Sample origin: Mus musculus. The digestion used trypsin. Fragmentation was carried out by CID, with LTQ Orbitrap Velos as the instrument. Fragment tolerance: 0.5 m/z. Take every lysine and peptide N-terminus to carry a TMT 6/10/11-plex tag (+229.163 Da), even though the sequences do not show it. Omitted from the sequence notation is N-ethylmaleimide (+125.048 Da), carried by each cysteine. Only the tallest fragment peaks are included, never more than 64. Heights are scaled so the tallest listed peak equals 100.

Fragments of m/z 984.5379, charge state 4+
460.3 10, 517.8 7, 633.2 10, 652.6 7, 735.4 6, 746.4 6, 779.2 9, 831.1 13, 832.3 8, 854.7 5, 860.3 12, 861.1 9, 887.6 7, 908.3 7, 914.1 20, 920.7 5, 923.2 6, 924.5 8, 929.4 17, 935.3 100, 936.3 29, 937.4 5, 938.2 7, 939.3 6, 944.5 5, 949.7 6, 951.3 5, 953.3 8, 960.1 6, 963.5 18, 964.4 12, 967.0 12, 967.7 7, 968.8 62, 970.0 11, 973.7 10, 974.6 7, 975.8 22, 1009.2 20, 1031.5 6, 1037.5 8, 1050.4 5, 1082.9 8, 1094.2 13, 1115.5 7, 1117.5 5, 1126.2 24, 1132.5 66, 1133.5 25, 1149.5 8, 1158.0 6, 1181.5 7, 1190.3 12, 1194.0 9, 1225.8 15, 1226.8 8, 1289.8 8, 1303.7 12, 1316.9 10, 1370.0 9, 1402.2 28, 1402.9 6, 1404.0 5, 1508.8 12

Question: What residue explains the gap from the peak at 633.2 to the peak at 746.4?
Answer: The spacing of 113.2 matches leucine or isoleucine (L/I), whose residue mass is 113.1.

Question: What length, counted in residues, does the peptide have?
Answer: Number of residues: 28.

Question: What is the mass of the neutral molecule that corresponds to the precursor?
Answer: 3934.122 Da, i.e. (m/z − 1.00728) × 4.

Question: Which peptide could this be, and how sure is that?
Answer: NTSTINNGTPQQAQSM[Oxidation]AATIKPGDDWKK, probability 99%

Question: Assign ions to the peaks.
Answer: 460.3 -> y3 2+, 517.8 -> y4 2+, 633.2 -> b4, 652.6 -> y7 2+, 746.4 -> b5, 831.1 -> y8 2+, 860.3 -> b6, 887.6 -> y9 2+, 935.3 -> y19 3+, 938.2 -> y10 2+, 960.1 -> b16 2+, 968.8 -> y20 3+, 973.7 -> y11 2+, 1009.2 -> y12 2+, 1031.5 -> b8, 1115.5 -> b9-NH3, 1126.2 -> y14 2+, 1132.5 -> b9, 1133.5 -> b9 iso1, 1149.5 -> y5, 1190.3 -> y15 2+, 1225.8 -> y16 2+, 1289.8 -> y17 2+, 1303.7 -> y7, 1316.9 -> b21 2+, 1402.2 -> y19 2+, 1508.8 -> b25 2+

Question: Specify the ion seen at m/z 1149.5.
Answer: m/z 1149.5 = y5; the last 5 residues (DDWKK), charge 1+.

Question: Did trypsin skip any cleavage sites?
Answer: The enzyme failed to cut after K27, giving a count of 1.

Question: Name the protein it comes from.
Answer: Probable ATP-dependent RNA helicase DDX6 (Ddx6, P54823), residues 47 to 74.

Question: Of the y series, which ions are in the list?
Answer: y3, y4, y5, y7, y8, y9, y10, y11, y12, y14, y15, y16, y17, y19 and y20.